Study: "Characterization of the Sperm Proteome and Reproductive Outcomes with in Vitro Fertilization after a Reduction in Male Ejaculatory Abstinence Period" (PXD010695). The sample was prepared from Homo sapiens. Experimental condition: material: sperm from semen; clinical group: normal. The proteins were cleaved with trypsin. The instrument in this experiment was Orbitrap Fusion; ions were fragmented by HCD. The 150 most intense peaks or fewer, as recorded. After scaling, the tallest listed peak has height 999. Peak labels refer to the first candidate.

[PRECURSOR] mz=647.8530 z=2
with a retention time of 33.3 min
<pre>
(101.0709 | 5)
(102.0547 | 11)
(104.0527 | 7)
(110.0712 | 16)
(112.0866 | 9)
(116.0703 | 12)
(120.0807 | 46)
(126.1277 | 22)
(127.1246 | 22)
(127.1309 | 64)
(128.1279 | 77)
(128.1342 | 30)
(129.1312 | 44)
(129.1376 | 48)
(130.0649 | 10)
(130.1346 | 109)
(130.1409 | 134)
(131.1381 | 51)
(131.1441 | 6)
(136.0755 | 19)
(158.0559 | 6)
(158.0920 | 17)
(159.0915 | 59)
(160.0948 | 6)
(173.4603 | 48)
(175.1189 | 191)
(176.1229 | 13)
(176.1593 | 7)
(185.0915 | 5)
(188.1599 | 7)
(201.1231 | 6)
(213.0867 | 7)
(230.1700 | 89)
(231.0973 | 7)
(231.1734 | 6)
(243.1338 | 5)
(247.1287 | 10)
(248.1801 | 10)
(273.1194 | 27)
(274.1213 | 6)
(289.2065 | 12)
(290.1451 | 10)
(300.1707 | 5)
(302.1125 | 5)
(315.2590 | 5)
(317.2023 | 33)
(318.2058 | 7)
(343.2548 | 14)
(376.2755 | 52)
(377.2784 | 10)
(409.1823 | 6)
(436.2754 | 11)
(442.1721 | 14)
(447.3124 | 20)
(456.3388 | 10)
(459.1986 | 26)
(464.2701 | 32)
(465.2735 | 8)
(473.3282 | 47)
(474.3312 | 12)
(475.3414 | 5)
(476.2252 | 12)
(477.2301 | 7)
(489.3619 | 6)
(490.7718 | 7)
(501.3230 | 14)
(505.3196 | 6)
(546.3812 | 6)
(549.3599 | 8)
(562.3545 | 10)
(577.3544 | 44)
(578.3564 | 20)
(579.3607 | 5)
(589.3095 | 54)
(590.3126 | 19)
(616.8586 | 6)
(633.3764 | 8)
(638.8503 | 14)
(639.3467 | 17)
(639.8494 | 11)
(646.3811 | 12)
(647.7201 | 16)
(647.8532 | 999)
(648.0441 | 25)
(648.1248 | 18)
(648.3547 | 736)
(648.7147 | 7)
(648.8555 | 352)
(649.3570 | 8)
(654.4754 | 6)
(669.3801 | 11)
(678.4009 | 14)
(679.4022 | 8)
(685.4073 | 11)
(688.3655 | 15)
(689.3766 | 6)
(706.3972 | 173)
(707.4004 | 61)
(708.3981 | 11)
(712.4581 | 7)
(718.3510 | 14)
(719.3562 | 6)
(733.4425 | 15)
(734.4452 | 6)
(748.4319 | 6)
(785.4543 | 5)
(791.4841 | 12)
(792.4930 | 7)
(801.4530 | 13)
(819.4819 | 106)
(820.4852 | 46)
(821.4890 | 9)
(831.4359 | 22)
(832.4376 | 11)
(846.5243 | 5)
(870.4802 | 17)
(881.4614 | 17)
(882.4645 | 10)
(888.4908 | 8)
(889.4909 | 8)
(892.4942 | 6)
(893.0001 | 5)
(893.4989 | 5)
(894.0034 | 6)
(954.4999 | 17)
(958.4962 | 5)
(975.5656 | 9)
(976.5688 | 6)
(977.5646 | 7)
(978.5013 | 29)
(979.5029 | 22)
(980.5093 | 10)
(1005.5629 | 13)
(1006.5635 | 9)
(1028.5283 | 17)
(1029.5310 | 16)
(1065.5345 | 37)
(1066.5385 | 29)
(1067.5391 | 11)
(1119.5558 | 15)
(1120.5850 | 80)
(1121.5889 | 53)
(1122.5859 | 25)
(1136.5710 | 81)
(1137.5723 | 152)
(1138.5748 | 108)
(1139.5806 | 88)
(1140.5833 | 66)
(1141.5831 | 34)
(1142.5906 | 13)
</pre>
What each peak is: Imm-E at 102.0547 | Imm-R-NH3 at 112.0866 | Imm-F at 120.0807 | tag reporter at 126.1277 | tag reporter at 127.1246 | tag reporter at 127.1309 | tag reporter at 128.1279 | tag reporter at 128.1342 | tag reporter at 129.1312 | tag reporter at 129.1376 | tag reporter at 130.1346 | tag reporter at 130.1409 | tag reporter at 131.1381 | tag reporter at 131.1441 | y1-NH3 at 158.0920 | Imm-W at 159.0915 | Imm-W iso1 at 160.0948 | y1 at 175.1189 | y1 iso1 at 176.1229 | cleaved tag at 230.1700 | cleaved tag iso1 at 231.1734 | LE internal at 243.1338 | y2-NH3 at 273.1194 | y2-NH3 iso1 at 274.1213 | a1 at 289.2065 | y2 at 290.1451 | IW internal at 300.1707 | WD internal at 302.1125 | b1 at 317.2023 | b1 iso1 at 318.2058 | a2 at 436.2754 | y3-NH3 at 459.1986 | b2 at 464.2701 | b2 iso1 at 465.2735 | y3 at 476.2252 | y3 iso1 at 477.2301 | a3 at 549.3599 | b3 at 577.3544 | b3 iso1 at 578.3564 | b3 iso2 at 579.3607 | y4 at 589.3095 | y4 iso1 at 590.3126 | parent-H2O^2 at 638.8503 | parent-H2O^2 iso1 at 639.3467 | parent-H2O^2 iso2 at 639.8494 | parent^2 at 647.8532 | parent^2 iso1 at 648.3547 | parent^2 iso2 at 648.8555 | parent^2 iso3 at 649.3570 | a4 at 678.4009 | a4 iso1 at 679.4022 | b4 at 706.3972 | b4 iso1 at 707.4004 | b4 iso2 at 708.3981 | y5 at 718.3510 | y5 iso1 at 719.3562 | a5 at 791.4841 | a5 iso1 at 792.4930 | b5 at 819.4819 | b5 iso1 at 820.4852 | b5 iso2 at 821.4890 | y6 at 831.4359 | y6 iso1 at 832.4376 | a6 at 977.5646 | y7 at 978.5013 | y7 iso1 at 979.5029 | y7 iso2 at 980.5093 | b6 at 1005.5629 | b6 iso1 at 1006.5635 | b7 at 1120.5850 | b7 iso1 at 1121.5889 | b7 iso2 at 1122.5859
Plausible peptides:
1) (tmt)-SFLEIWDR (99%)
Elemental formula: C58[13C]4H92N13[15N]O16
Theoretical neutral mass: 1293.6920 Da
Precursor mass error: -0.4 ppm
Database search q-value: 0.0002
Species: Homo sapiens
Precursor neutral mass: 1293.691 Da
Stretches of unproven order: none